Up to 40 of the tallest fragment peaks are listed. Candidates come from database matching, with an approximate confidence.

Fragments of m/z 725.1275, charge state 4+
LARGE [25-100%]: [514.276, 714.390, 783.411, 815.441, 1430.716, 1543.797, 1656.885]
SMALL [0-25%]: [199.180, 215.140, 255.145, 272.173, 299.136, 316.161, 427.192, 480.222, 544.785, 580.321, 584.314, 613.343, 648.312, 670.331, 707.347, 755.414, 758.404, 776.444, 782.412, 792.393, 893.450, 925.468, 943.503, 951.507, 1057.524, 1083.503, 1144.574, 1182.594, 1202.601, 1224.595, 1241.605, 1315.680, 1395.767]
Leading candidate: RPSSNQLPAHNLDILPSNQTTVNQPR (confident)
Calculated monoisotopic mass: 2896.4904 Da
Precursor error: -3.3 ppm
Explained intensity: 87%
Protein: Uncharacterized protein (BJF96_g6562, A0A2J8DCZ2)
Residues: 19-44
Protein's organism: Verticillium dahliae
Measured neutral mass: 2896.481 Da
Peak assignments:
272.173  y2 +PR
514.276  y4 +NQ
613.343  y5 +V
714.390  y6 +T
815.441  y7 +T
943.503  y8 +Q
1057.524  y9 +N
1144.574  y10 +S
1241.605  y11 +P
670.331  b6
783.411  b7 +L
951.507  b9 +PA
544.785  b10++ +H
1202.601  b11 +N
1315.680  b12 +L
1430.716  b13 +D
1543.797  b14 +I
1656.885  b15 +L
255.145  y2-NH3
1224.595  y11-NH3
707.347  b13-NH3++
755.414  a7
299.136  internal-PSN
427.192  internal-PSNQ
480.222  internal-HNLD
648.312  internal-PAHNLD

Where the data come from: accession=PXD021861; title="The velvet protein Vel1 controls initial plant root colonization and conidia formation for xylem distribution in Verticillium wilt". The material is from Verticillium dahliae JR2. Experimental condition: strain: JR2; material: mycelium; medium: potato dextrose medium; time: 72 h growth; extract: GFP-Trap affinity pull-down. enzyme=trypsin. MS instrument: Q Exactive HF. Where isotope peaks gave a fragment's charge, it was converted to its singly charged m/z.